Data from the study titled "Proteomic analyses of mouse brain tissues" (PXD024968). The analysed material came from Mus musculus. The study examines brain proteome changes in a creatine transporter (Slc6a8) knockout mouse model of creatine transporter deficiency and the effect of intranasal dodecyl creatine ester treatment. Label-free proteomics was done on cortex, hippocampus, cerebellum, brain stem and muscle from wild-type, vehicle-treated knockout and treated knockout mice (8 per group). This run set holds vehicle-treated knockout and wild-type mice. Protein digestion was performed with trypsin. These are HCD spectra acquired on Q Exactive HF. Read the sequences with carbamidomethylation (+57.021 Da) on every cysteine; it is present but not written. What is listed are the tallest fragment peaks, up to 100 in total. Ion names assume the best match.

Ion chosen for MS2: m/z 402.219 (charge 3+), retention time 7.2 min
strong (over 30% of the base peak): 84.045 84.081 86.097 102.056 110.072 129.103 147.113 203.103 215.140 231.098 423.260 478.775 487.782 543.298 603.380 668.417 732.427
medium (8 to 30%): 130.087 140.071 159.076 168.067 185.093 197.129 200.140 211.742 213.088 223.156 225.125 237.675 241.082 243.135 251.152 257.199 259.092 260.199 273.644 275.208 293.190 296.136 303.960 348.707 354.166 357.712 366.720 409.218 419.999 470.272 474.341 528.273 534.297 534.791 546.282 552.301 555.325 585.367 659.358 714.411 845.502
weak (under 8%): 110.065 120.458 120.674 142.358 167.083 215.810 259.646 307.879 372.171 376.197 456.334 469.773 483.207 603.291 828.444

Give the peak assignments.
| m/z | ion |
|---|---|
| 84.045 | immonium E-H2O |
| 84.081 | immonium K-NH3 |
| 86.097 | immonium L/I |
| 102.056 | immonium E |
| 129.103 | y1-H2O+ |
| 130.087 | y1-NH3+ |
| 147.113 | y1+ |
| 200.140 | int(AK) |
| 203.103 | a2+ |
| 213.088 | b2-H2O+ |
| 215.140 | int(EL-CO) |
| 225.125 | int(EL-H2O) |
| 231.098 | b2+ |
| 237.675 | y4++ |
| 241.082 | int(EE-H2O) |
| 243.135 | int(EL) |
| 257.199 | y2-H2O+ |
| 259.092 | int(EE) |
| 275.208 | y2+ |
| 293.190 | y5-H2O++ |
| 357.712 | y6-H2O++ |
| 366.720 | y6++ |
| 423.260 | y7++ |
| 456.334 | y4-H2O+ |
| 474.341 | y4+ |
| 478.775 | y8-H2O++ |
| 487.782 | y8++ |
| 543.298 | y9-H2O++ |
| 552.301 | y9++ |
| 585.367 | y5-H2O+ |
| 603.380 | y5+ |
| 714.411 | y6-H2O+ |
| 732.427 | y6+ |
| 845.502 | y7+ |

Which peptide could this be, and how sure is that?
TEELEEAKKK
Posterior probability: 99%
Could also be: nothing close